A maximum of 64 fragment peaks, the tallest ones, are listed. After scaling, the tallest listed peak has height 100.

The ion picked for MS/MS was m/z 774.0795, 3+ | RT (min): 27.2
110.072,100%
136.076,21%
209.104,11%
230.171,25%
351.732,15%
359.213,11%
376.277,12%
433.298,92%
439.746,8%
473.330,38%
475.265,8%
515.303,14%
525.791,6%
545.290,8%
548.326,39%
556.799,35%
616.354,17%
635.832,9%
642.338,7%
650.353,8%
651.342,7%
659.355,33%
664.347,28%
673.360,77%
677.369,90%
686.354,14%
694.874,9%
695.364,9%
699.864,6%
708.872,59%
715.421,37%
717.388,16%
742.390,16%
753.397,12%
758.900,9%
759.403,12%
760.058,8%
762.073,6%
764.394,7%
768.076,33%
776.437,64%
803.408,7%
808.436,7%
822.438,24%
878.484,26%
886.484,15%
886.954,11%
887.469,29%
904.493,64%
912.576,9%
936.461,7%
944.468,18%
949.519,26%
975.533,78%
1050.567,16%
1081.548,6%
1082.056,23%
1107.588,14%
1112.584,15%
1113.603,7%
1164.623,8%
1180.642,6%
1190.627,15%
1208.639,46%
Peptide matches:
1. [TMT6plex]-EGVTVYATGTHAQVEDGK[TMT6plex] (very strong, 99%)
Chemical formula: C95[13C]8H164N24[15N]2O34 | Calculated mass: 2319.2112 Da | Precursor mass error: +2.3 ppm | Cleavages seen: 16 of 17 | Protein: Pyrroline-5-carboxylate reductase (Pycr1, A0ABK0LMJ1) | Location: 204-221
Fragment assignments:
376.277: y1
433.298: y2
548.326: y3
677.369: y4
776.437: y5
904.493: y6
975.533: y7
1112.584: y8
556.799: y8^2
635.832: y10^2
686.354: y11^2
803.408: y13^2
359.213: b1
515.303: b3
616.354: b4
715.421: b5
878.484: b6
949.519: b7
1050.567: b8
1107.588: b9
1208.639: b10
673.360: b11^2
708.872: b12^2
822.438: b14^2
886.954: b15^2
944.468: b16^2
659.355: y4-H2O
759.403: y5-NH3
886.484: y6-H2O
887.469: y6-NH3
1190.627: b10-H2O
664.347: b11-H2O^2
699.864: b12-H2O^2
764.394: b13-NH3^2
1180.642: a10
768.076: precursor-H2O^3
209.104: int(HA)
110.072: Imm-H
136.076: Imm-Y
230.171: cleaved tag

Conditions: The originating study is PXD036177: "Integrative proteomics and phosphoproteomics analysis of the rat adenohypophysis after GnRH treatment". The analysed material came from Rattus norvegicus. Recorded for this sample: material: adenohypophysis; multiplexed conditions: negative control and GnRH (gonadorelin) treated. The digesting enzyme was trypsin. Fragmentation: HCD; instrument: Q Exactive HF.